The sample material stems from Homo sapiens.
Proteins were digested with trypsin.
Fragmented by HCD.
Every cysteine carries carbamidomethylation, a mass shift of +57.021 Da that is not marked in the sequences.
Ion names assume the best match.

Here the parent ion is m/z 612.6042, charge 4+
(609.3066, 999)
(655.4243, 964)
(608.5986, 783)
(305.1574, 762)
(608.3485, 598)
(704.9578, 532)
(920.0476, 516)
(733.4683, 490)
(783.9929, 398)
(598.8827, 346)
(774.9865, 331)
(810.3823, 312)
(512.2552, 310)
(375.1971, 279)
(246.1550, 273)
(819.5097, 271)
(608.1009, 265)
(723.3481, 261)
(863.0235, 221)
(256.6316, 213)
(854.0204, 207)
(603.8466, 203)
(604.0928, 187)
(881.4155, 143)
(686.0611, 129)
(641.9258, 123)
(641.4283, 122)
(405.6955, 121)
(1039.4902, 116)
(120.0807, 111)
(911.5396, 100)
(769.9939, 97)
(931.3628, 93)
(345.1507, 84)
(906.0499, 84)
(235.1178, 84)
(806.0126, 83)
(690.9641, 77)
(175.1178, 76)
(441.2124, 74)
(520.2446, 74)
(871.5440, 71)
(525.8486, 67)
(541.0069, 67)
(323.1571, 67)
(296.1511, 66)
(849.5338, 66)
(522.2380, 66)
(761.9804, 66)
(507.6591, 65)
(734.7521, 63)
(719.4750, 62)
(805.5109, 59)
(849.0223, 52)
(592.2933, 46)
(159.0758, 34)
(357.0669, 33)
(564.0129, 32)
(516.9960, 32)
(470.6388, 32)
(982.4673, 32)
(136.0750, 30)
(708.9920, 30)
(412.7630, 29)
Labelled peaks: 120.0807 is b2-NH3 2+ | 159.0758 is int. GT | 175.1178 is y1 | 235.1178 is int. PH | 246.1550 is y2 | 256.6316 is y4 2+ | 296.1511 is y5-H2O 2+ | 305.1574 is y5 2+ | 375.1971 is y3 | 405.6955 is y7 2+ | 441.2124 is y8 2+ | 512.2552 is y4 | 520.2446 is y10 2+ | 598.8827 is b10 2+ | 608.1009 is precursor-H2O 4+ | 608.3485 is precursor-NH3 4+ | 608.5986 is precursor-NH3 4+ 13C | 609.3066 is y5 | 655.4243 is b11 2+ | 704.9578 is b12 2+ | 723.3481 is y6 | 733.4683 is b13 2+ | 734.7521 is b20 3+ | 774.9865 is b14-H2O 2+ | 783.9929 is b14 2+ | 805.5109 is b7-H2O | 810.3823 is y7 | 819.5097 is b15 2+ | 854.0204 is b16-H2O 2+ | 863.0235 is b16 2+ | 881.4155 is y8 | 911.5396 is b17-NH3 2+ | 920.0476 is b17 2+ | 982.4673 is y9 | 1039.4902 is y10
Best hit: VRGLQLRLLFLVGTASNPHEAR
Conf.: 99%
Competing matches: nothing close
Monoisotopic mass: 2446.3921 Da | Mass error: -1.8 ppm | Explained intensity: 83% | Backbone bonds with an ion: 12 of 21 | Protein match: N-acetyllactosaminide beta-1,3-N-acetylglucosaminyltransferase 3 (B3GNT3, Q9Y2A9) | Position in protein: 136-157 | Taxon: Homo sapiens | Residues whose order the peaks leave open: V1-F10